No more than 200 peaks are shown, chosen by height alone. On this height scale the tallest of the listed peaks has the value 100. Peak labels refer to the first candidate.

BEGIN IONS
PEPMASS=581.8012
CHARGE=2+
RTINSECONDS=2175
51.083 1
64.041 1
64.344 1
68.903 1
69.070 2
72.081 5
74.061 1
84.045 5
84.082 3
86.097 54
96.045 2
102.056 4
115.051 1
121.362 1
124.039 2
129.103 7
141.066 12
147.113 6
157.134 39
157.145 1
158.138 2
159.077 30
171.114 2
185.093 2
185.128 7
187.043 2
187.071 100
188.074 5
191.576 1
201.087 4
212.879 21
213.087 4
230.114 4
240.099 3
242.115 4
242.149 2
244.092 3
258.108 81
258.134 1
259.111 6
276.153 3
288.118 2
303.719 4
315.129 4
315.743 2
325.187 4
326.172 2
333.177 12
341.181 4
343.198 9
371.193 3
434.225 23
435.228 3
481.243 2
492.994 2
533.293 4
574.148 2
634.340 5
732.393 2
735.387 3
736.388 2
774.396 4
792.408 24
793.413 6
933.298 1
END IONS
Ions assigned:
ion	m/z
y1 +K	147.113
y2 +E	276.153
y3 +G	333.177
y4 +T	434.225
y5 +V	533.293
y6 +T	634.340
y7 +T	735.387
y8 +G	792.408
b2 +GE	187.071
b3 +A	258.108
b4 +I	371.193
y1-H2O	129.103
y8-H2O	774.396
b3-H2O	240.099
a2	159.077
a3	230.114
a4	343.198
internal AI-CO	157.134
internal IG	171.114
internal AI	185.128
internal EA	201.087
internal AIG	242.149
internal TGE	288.118
Imm-V	72.081
Imm-T	74.061
Imm-E-H2O	84.045
Imm-K-NH3	84.082
Imm-L/I	86.097
Imm-E	102.056
internal AI-CO isotope	158.138
b2 isotope	188.074
b3 isotope	259.111
y4 isotope	435.228
y7 isotope	736.388
y8 isotope	793.413
Peptide: GEAIGTTVTGEK - 99%
Chemical formula: C48H83N13O20 | Error: +0.1 ppm | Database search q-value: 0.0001 | Organism: Fructobacillus tropaeoli

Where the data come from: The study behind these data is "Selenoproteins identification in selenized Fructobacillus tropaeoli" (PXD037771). Material from Fructobacillus tropaeoli was analysed. Sample conditions: strain: CRL 2034; material: cell-free extract; medium: MRSf; time: 24 h growth; extract: size-exclusion chromatography selenium peak fraction, trypsin digest. Digestion protease: trypsin. Fragmentation: HCD; instrument: Q Exactive HF.